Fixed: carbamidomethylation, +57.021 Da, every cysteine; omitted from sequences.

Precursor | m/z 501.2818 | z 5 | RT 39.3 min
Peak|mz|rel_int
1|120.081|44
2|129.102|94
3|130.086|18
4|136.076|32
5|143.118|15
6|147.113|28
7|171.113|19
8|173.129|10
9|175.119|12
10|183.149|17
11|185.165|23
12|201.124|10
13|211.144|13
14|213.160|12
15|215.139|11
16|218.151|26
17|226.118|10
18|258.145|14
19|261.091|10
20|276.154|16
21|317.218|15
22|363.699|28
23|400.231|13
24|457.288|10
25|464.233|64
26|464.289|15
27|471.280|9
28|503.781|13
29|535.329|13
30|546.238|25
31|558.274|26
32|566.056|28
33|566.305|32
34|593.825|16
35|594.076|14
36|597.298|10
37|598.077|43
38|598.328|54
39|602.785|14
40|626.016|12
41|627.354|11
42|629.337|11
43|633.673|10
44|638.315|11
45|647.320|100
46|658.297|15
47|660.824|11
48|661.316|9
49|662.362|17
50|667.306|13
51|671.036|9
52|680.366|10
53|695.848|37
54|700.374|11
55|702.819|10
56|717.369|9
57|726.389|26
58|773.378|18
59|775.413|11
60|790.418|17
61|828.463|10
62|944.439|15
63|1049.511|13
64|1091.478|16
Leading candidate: IKSRTNQIKITFKSDDYFVAK
Estimated confidence: 0.99
Calculated monoisotopic mass: 2501.3642 Da
Precursor error: +3.4 ppm
Share of listed intensity explained: 29%
Cleavages seen: 10 of 20
Source protein: Platelet-derived growth factor D (PDGFD, Q9GZP0)
Organism: Homo sapiens
Neutral mass: 2501.373 Da
Order not fixed by the main ion series: I1-Q7, T11-K13, S14-D16
Peak identities:
imm F 120.081
y1-H2O 129.102
y1-NH3 130.086
imm Y 136.076
y1 147.113
y2-NH3 201.124
y2 218.151
y3 317.218
y4 464.289
b8++ 471.280
b9++ 535.329
b16+++ 626.016
y5 627.354
y11++ 660.824
b17+++ 680.366
y12++ 717.369
b7 828.463
y8 944.439

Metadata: The sample comes from Homo sapiens. The enzyme used for digestion was trypsin. Fragmentation type: HCD.